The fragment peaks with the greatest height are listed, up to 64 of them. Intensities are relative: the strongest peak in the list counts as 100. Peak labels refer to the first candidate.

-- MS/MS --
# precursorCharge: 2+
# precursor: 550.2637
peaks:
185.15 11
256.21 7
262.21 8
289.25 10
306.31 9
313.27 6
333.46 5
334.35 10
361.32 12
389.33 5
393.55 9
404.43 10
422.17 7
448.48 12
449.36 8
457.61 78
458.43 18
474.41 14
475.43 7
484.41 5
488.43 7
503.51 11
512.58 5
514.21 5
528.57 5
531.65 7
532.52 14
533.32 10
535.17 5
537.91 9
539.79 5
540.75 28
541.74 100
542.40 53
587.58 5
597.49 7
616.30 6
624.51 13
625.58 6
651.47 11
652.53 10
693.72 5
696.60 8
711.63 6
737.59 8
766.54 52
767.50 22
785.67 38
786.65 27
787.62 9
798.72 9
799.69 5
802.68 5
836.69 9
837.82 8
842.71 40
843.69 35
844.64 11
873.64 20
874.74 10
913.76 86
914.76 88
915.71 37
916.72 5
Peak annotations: 541.74 p-H2O^2 | 913.76 y7 | 457.61 y7^2 | 766.54 y6 | 767.50 y6 13C | 651.47 y5 | 334.35 b2 | 306.31 a2 | 488.43 y4 | 711.63 b5 | 389.33 y3
Ranking:
1. WFDYVQNK (fairly confident, 90%)
Formula: C53H70N12O14; Theoretical neutral mass: 1098.5134 Da; Precursor error: -0.5 ppm; Explained intensity: 35%; Bonds covered: 5 of 7; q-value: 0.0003; Order not shown by the fragments: Q6-K8

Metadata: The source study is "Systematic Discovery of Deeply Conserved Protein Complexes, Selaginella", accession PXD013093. Sampled organism(s): Selaginella moellendorffii. Recorded for this sample: run type: fraction series; material: green tissue; extract: native protein extract, size exclusion chromatography; fraction: SEC fraction 06. The digestion used trypsin. Mass spectrometer: Orbitrap Fusion Lumos. Low-resolution MS/MS; allow 0.5 m/z on fragment masses.